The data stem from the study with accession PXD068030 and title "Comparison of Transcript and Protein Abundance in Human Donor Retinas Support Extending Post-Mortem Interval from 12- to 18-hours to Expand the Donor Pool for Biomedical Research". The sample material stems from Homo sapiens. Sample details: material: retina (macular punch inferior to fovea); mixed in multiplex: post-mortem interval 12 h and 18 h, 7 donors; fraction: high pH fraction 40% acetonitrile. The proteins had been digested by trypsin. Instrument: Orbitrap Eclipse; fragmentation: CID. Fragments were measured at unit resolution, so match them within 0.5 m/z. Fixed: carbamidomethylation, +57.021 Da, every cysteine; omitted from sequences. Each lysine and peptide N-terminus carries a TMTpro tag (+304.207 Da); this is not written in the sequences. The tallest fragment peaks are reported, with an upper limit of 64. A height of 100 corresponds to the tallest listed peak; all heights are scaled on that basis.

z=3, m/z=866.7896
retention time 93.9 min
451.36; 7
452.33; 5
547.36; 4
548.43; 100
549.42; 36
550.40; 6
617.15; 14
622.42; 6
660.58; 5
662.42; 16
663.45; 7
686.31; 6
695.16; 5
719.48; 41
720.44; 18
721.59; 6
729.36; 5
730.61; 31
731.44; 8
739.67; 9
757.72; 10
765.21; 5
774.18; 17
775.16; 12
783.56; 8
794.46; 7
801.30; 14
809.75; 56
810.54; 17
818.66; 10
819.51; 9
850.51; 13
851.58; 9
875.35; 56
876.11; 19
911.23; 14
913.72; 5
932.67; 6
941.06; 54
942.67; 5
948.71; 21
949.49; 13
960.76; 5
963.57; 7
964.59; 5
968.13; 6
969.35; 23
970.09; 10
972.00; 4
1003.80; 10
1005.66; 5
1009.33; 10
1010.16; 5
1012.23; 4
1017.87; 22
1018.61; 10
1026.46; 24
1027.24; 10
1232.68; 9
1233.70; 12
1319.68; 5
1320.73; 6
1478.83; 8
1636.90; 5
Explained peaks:
m/z 451.36: y1
m/z 548.43: y2
m/z 662.42: y3
m/z 719.48: y4
m/z 850.51: y5
m/z 963.57: y6
m/z 452.33: b1
m/z 801.30: b4
m/z 1005.66: b6
m/z 1232.68: b8
m/z 1319.68: b9
m/z 660.58: b9^2
m/z 739.67: b11^2
m/z 818.66: b13^2
m/z 875.35: b14^2
m/z 969.35: b16^2
m/z 1026.46: b17^2
m/z 730.61: b11-H2O^2
m/z 774.18: b12-H2O^2
m/z 809.75: b13-H2O^2
m/z 549.42: y2 isotope
m/z 663.45: y3 isotope
m/z 720.44: y4 isotope
m/z 851.58: y5 isotope
m/z 964.59: y6 isotope
Proposed sequence: FFDSFGNLSSASAIMGNPK [99%]
Precursor mass error: +0.9 ppm | Matched intensity: 57% | Bond coverage: 12 of 18 | Observed mass: 2597.347 Da | Order not shown by the fragments: F2-S4, F5-G6, N7-L8, S10-A11, S12-A13